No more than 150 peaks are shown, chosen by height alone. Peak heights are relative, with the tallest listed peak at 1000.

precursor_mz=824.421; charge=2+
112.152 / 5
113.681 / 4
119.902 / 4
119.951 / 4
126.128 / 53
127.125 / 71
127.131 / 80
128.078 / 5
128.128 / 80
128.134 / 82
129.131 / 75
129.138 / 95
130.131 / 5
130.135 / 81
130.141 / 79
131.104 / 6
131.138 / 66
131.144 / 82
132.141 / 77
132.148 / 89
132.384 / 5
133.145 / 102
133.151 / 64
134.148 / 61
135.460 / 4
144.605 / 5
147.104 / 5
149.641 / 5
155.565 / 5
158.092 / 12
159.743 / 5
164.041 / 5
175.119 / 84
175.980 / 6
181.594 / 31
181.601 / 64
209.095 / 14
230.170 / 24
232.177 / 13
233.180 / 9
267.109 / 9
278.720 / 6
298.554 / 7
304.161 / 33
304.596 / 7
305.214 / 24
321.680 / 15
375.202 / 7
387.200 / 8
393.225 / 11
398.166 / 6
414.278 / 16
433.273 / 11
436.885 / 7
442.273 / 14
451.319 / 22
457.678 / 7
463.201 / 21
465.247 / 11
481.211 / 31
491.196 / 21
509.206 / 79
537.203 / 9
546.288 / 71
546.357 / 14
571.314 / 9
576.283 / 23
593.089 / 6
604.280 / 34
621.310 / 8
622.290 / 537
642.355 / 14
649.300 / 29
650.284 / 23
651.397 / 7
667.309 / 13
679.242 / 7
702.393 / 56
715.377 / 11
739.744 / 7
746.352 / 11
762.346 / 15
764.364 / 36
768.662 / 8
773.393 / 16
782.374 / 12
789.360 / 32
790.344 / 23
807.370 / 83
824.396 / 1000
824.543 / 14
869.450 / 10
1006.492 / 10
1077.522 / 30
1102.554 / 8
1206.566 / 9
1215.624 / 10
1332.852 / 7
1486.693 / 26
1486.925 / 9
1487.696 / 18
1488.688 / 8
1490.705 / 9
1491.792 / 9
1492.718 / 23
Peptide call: (tmtpro)-HEAMITDLEER
Estimated probability: 99%
Modifications: a TMTpro tag on the N-terminus; Formula: C63[13C]7H115N17[15N]2O24S; Theoretical neutral mass: 1646.8259 Da; Matched intensity: 37%; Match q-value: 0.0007; Protein match: Myosin-9 (Myh9, Q8VDD5); Species: Mus musculus; Precursor neutral mass: 1646.827 Da; Residues whose order the peaks leave open: I5-D7, L8-E9
Fragment assignments: 175.119 y(1) | 304.161 y(2) | 546.288 y(4) | 1006.492 y(8) | 1077.522 y(9) | 1206.566 y(10) | 442.273 b(1) | 571.314 b(2) | 642.355 b(3) | 773.393 b(4) | 1102.554 b(7) | 158.092 y(1)-NH3 | 414.278 a(1) | 305.214 tag ion | 126.128 reporter ion | 127.125 reporter ion | 127.131 reporter ion | 128.128 reporter ion | 128.134 reporter ion | 129.131 reporter ion | 129.138 reporter ion | 130.131 reporter ion | 130.135 reporter ion | 130.141 reporter ion | 131.138 reporter ion | 131.144 reporter ion | 132.141 reporter ion | 132.148 reporter ion | 133.145 reporter ion | 133.151 reporter ion | 134.148 reporter ion

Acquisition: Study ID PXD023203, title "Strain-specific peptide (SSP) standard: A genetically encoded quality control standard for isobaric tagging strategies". The sample is from Mus musculus. Conditions of this sample: material: liver; mixed channels: liver from 8 mouse strains (129S1/SvImJ, A/J, C57BL/6J, CAST/EiJ, NOD/ShiLtJ, NZO/HlLtJ, PWK/PhJ, WSB/EiJ). Protein digestion was performed with trypsin. Instrument: Orbitrap Eclipse, HCD.